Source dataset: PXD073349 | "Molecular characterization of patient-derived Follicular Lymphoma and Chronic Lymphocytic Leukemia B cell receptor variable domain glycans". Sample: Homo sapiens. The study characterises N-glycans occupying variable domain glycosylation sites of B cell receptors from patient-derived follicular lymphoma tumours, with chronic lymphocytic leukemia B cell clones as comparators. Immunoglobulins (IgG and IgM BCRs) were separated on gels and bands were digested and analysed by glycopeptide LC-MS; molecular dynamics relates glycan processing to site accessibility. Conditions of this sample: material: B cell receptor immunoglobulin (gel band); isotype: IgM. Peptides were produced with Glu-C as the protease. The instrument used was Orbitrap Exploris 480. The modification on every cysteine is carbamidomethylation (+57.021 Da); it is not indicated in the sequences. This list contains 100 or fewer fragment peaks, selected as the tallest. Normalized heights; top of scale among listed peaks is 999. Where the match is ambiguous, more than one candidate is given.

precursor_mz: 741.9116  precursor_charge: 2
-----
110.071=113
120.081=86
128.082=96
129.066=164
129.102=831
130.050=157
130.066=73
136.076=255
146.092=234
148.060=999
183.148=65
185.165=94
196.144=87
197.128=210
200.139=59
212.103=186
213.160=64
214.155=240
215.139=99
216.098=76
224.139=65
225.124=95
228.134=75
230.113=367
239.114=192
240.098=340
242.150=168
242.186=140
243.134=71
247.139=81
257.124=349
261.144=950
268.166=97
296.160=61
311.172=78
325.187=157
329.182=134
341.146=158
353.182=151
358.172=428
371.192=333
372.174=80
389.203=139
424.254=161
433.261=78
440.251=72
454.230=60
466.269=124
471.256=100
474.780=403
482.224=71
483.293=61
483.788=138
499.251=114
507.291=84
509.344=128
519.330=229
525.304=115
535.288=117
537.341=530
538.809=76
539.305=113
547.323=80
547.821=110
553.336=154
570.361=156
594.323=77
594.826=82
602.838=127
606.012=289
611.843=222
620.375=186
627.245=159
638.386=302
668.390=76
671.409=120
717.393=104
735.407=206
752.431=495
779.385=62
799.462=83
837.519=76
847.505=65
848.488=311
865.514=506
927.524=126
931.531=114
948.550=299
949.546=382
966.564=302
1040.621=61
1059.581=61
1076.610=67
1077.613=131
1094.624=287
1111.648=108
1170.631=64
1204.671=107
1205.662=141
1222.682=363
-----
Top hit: (pyro)-QAIKITNLTQQLE (99%)
Mods: cyclisation to pyroglutamate on the N-terminus | Formula: C65H111N17O22 | Error: -0.2 ppm | Explained intensity: 67% | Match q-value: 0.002 | From protein: Desmoplakin (DSP, P15924) | Taxon: Homo sapiens | Observed mass: 1481.809 Da | Order not shown by the fragments: Q1-I3
Annotated peaks: 148.060 y1, 261.144 y2, 389.203 y3, 296.160 b3, 424.254 b4, 537.341 b5, 638.386 b6, 752.431 b7, 865.514 b8, 433.261 b8++, 966.564 b9, 483.788 b9++, 1094.624 b10, 547.821 b10++, 1222.682 b11, 611.843 b11++, 668.390 b12++, 130.050 y1-H2O, 243.134 y2-H2O, 371.192 y3-H2O, 372.174 y3-NH3, 499.251 y4-H2O, 1170.631 y10-NH3, 519.330 b5-H2O, 620.375 b6-H2O, 735.407 b7-NH3, 847.505 b8-H2O, 848.488 b8-NH3, 948.550 b9-H2O, 949.546 b9-NH3, 474.780 b9-H2O++, 1076.610 b10-H2O, 538.809 b10-H2O++, 539.305 b10-NH3++, 1204.671 b11-H2O, 1205.662 b11-NH3, 602.838 b11-H2O++, 268.166 a3, 509.344 a5, 837.519 a8, 197.128 int(IT-H2O), 200.139 int(NL-CO), 212.103 int(TQ-H2O), 214.155 int(QL-CO), 215.139 int(IT), 216.098 int(TN), 228.134 int(NL), 230.113 int(TQ), 242.150 int(QL), 242.186 int(IK), 257.124 int(QQ), 311.172 int(ITN-H2O), 329.182 int(ITN), 358.172 int(TQQ), 471.256 int(LTQQ)